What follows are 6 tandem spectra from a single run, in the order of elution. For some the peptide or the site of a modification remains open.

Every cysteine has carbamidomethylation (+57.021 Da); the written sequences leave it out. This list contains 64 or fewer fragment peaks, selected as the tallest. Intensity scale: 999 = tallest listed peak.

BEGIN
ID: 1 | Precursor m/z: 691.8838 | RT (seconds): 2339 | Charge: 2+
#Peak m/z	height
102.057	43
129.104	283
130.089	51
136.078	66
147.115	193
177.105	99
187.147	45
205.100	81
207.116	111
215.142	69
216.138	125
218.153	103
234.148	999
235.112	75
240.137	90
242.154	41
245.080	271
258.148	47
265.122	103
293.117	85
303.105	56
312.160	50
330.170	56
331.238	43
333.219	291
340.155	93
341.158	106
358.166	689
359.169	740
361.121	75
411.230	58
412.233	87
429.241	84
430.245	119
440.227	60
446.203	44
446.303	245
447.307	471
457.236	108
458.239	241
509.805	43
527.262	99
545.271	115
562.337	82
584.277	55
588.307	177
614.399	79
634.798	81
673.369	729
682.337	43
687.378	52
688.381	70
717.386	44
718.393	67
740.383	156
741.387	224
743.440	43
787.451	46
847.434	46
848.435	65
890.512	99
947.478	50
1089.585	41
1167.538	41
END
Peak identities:
y1	147.115
y2	218.153
y3	331.238
y6	614.399
y7	743.440
y8	890.512
y9²⁺	509.805
b2	235.112
y1-H2O	129.104
y1-NH3	130.089
a2	207.116
Imm-E	102.057
Imm-Y	136.078
Peptide call: AYEKFEPSVIAK via the M+1 peak
Confidence in the match: 90%
Alternatives: none in contention
Measured neutral mass: 1381.753 Da (M+1 peak)

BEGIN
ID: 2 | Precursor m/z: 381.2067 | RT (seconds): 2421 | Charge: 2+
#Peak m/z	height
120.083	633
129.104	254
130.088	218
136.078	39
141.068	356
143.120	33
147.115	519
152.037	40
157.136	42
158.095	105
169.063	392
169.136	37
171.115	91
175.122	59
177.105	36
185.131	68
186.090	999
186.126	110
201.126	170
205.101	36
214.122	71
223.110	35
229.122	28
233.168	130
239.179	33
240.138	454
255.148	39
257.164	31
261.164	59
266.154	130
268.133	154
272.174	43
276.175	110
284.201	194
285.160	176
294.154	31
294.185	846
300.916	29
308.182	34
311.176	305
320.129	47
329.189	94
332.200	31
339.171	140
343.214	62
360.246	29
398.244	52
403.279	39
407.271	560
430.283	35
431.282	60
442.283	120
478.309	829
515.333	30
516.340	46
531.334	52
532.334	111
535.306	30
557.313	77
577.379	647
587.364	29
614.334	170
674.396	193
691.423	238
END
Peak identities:
y1	175.122
y2	272.174
y3	343.214
y4	442.283
y5	557.313
y6	614.334
b2	205.101
b3	320.129
y1-NH3	158.095
y2-NH3	255.148
a2	177.105
Imm-F	120.083
Peptide call: FGDVAPR
Confidence in the match: 90%
Alternatives: none in contention
Measured neutral mass: 760.399 Da

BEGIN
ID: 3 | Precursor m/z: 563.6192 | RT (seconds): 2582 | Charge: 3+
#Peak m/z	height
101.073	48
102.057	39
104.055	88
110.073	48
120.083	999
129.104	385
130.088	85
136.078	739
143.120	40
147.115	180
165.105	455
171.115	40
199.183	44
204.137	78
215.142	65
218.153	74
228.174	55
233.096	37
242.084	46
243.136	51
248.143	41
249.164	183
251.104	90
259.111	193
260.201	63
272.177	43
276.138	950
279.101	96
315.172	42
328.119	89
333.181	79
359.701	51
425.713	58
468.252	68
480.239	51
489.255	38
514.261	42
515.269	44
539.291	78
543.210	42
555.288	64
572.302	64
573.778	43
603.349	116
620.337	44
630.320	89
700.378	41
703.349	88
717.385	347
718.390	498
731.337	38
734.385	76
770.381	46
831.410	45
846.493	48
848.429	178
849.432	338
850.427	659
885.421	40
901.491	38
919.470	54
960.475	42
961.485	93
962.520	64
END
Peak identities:
y1	147.115
y2	260.201
y5	603.349
y6	734.385
y7	848.429
y8	919.470
y13²⁺	731.337
b2	228.174
b5	555.288
b7	770.381
y1-H2O	129.104
y1-NH3	130.088
y7-NH3	831.410
y9-H2O²⁺	515.269
Imm-Q	101.073
Imm-M	104.055
Peptide call: KVPN[Deamidated]DSQANMDDILK
Confidence in the match: 85%
Alternatives: another sequence or form (prob. 15%)
Measured neutral mass: 1687.836 Da

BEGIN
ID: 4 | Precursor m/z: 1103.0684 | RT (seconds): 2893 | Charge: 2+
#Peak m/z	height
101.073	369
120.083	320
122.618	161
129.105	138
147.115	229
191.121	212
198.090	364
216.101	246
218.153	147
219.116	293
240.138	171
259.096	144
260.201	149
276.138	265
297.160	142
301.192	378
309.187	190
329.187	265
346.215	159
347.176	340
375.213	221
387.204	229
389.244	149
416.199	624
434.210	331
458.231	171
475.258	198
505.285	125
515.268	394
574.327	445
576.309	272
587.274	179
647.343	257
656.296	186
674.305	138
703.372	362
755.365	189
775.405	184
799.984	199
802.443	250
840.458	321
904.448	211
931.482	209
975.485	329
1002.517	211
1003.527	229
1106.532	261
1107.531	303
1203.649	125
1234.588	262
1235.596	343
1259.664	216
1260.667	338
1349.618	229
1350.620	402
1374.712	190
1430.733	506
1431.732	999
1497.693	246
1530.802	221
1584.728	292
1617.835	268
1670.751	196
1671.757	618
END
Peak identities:
y1	147.115
y2	260.201
y3	389.244
y5	574.327
y6	703.372
y7	802.443
y8	931.482
y9	1002.517
y12	1259.664
b3	216.101
b4	329.187
b5	458.231
b6	587.274
b7	674.305
y1-H2O	129.105
b3-H2O	198.090
b7-H2O	656.296
b8-H2O	755.365
b18-NH3	1670.751
a4	301.192
Imm-Q	101.073
y9 M+1	1003.527
y12 M+1	1260.667
b18-NH3 M+1	1671.757
Peptide call: ASGIEESVGN[Deamidated]GVTAEVEGQEIK via the M+1 peak
Confidence in the match: 80%
Alternatives: ASGIEESVGNGVTAEVEGQEIK via the M+2 peak (prob. 10%)
Deamidation and a 13C precursor both add about 1 Da.
Measured neutral mass: 2204.122 Da (M+1 peak)

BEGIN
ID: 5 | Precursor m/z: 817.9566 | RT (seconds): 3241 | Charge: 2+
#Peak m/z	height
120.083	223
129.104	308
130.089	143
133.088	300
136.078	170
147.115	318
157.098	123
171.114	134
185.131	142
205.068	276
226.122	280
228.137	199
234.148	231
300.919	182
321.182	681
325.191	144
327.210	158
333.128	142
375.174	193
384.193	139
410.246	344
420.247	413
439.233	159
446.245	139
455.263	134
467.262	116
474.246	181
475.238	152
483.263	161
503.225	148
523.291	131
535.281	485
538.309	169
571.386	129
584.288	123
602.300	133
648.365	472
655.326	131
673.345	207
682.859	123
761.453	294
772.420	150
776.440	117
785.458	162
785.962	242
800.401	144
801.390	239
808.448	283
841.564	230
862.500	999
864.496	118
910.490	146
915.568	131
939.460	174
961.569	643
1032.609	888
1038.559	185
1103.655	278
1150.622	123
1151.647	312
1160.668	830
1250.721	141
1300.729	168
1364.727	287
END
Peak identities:
y1	147.115
y2	234.148
y3	321.182
y4	420.247
y5	535.281
y6	648.365
y7	761.453
y8	862.500
y9	961.569
y10	1032.609
y11	1103.655
y12	1160.668
y14	1364.727
b2	157.098
b4	327.210
b5	474.246
b7	602.300
b8	673.345
b9	772.420
y1-NH3	130.089
y14-CH4SO	1300.729
b5-CH4SO	410.246
b7-CH4SO	538.309
b7-H2O	584.288
b8-H2O	655.326
a2	129.104
p-CH4SO²⁺	785.458
p-H2O²⁺	808.448
internal GI	171.114
internal GM[Oxidation]	205.068
internal GIG	228.137
internal GM[Oxidation]GA	333.128
internal GIGM[Oxidation]	375.174
p-CH4SO²⁺ M+1	785.962
Peptide call: VGIGM[Oxidation]GAAVTILDVSSK via the M+1 peak
Confidence in the match: 99%
Alternatives: none in contention
Measured neutral mass: 1633.899 Da (M+1 peak)

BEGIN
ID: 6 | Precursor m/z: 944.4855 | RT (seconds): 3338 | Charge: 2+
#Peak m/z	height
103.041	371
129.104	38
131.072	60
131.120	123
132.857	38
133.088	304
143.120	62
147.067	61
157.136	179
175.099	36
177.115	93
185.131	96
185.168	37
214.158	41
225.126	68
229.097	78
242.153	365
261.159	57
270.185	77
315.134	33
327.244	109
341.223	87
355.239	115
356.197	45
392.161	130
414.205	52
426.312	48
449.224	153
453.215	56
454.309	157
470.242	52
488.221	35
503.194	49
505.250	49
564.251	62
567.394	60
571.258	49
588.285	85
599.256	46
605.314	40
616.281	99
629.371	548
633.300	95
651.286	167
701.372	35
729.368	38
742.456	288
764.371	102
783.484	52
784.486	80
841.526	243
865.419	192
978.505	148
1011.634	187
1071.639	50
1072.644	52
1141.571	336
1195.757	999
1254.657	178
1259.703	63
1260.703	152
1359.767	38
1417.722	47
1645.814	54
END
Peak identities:
y2	261.159
y4	449.224
y5	564.251
y6	651.286
y7	764.371
y8	865.419
y9	978.505
y10	1141.571
y11	1254.657
y12	1417.722
y14	1645.814
b2	242.153
b3	356.197
b4	470.242
y1-H2O	129.104
b2-NH3	225.126
b4-NH3	453.215
b5-NH3	616.281
b6-NH3	729.368
a2	214.158
internal NNY	392.161
internal NNYI	505.250
Peptide call: LQNNYIYLTLSDGMNK via the M+1 peak
Confidence in the match: 99%
Alternatives: none in contention
Measured neutral mass: 1886.956 Da (M+1 peak)

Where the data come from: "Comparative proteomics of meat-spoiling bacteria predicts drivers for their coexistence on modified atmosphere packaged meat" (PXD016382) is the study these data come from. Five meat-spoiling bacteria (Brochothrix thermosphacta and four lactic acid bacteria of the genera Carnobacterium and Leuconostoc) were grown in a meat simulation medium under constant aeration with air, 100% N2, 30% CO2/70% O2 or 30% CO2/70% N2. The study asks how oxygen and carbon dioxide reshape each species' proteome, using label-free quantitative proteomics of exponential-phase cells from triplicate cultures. Recorded for this sample: material: bacterial cells; medium: meat simulation medium; time: exponential growth phase. Digestion of the proteins employed trypsin. Spectra were recorded on Q Exactive HF-X using HCD fragmentation.